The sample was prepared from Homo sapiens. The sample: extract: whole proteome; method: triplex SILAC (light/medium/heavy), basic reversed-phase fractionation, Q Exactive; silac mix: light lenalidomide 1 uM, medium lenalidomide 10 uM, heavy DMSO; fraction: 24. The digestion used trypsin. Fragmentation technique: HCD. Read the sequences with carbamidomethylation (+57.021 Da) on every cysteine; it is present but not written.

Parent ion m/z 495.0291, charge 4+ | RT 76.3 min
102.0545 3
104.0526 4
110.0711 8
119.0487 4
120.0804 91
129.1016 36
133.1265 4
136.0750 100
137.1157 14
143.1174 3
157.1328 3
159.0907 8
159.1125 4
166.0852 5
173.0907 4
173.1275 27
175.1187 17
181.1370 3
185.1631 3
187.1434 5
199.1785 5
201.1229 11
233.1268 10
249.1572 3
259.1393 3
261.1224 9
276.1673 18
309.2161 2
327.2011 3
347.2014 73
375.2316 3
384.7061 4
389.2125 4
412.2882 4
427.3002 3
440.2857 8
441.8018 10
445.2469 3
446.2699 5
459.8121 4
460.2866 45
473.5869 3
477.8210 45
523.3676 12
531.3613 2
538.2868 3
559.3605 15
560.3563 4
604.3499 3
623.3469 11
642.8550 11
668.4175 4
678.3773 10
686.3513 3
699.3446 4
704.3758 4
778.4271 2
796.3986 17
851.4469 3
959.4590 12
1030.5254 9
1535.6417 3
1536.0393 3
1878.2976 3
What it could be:
- FKVALPYKPYFYIATR | 0.99
Modifications: none; Chemical formula: C100H145N21O21; Mass error: -2.6 ppm; Explained intensity: 58%; Cleavages seen: 10 of 15; From protein: DNA polymerase epsilon catalytic subunit A (POLE, Q07864); Protein positions: 94-109
Labelled peaks: 120.0804: Imm-F; 136.0750: Imm-Y; 173.0907: int. AT; 175.1187: y1; 233.1268: int. PY-CO; 259.1393: b2-NH3; 261.1224: int. PY; 276.1673: b2; 347.2014: y3; 375.2316: b3; 389.2125: int. PYK; 412.2882: int. KVAL; 446.2699: b4; 460.2866: y4; 473.5869: y11+++; 531.3613: a5; 559.3605: b5; 604.3499: b10++; 623.3469: y5; 796.3986: int. PYKPYF; 1030.5254: y8